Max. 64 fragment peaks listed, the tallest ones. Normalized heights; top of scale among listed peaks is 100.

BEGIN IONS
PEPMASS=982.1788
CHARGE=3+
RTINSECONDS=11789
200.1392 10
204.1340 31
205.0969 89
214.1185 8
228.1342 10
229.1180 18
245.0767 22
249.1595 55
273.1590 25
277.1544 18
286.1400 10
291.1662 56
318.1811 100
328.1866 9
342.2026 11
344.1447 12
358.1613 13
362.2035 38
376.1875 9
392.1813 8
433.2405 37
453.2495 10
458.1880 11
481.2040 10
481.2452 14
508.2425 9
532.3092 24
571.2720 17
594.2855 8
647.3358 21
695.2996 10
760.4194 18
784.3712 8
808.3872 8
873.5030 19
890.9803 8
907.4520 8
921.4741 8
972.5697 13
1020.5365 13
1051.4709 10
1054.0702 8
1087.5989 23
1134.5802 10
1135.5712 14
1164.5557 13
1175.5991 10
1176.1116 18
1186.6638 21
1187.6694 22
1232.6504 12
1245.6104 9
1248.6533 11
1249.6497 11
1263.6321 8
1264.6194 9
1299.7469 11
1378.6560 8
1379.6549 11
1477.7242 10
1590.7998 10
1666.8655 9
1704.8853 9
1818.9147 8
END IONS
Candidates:
1) GFLYIDEVN[Deamidated]LLDDHLVDVLLDVAASGK (0.90)
Modifications: deamidation on N9 | Elemental formula: C134H210N30O44 | Calculated mass: 2943.5117 Da | Error: +1.0 ppm | Intensity explained: 73% | Bond coverage: 18 of 26 | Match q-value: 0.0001 | From protein: Magnesium-chelatase 38 kDa subunit (bchI, Q93SW1) | Residues: 182-208 | Neutral mass: 2943.515 Da | Residues whose order the peaks leave open: G1-F2, D6-E7, V8-L11, D12-H14, G26-K27
Interpreted peaks: 204.1340 [y2], 291.1662 [y3], 362.2035 [y4], 433.2405 [y5], 532.3092 [y6], 647.3358 [y7], 760.4194 [y8], 873.5030 [y9], 972.5697 [y10], 1087.5989 [y11], 1186.6638 [y12], 1299.7469 [y13], 1666.8655 [y16], 1054.0702 [y20^2], 1176.1116 [y22^2], 1232.6504 [y23^2], 205.0969 [b2], 318.1811 [b3], 481.2452 [b4], 273.1590 [y3-H2O], 453.2495 [a4], 229.1180 [ID internal], 245.0767 [DE internal], 249.1595 [LY-CO internal], 277.1544 [LY internal], 286.1400 [DVA internal], 328.1866 [VN[Deamidated]L internal], 342.2026 [N[Deamidated]LL internal], 344.1447 [DEV internal], 358.1613 [IDE internal], 392.1813 [YID internal], 481.2040 [LDDH internal], 1187.6694 [y12 M+1]

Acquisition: organism=Chlorobaculum tepidum TLS. The sample: material: whole cell lysate; time: 40 hours post incubation. Proteins were cut into peptides with trypsin. Fragmented using HCD.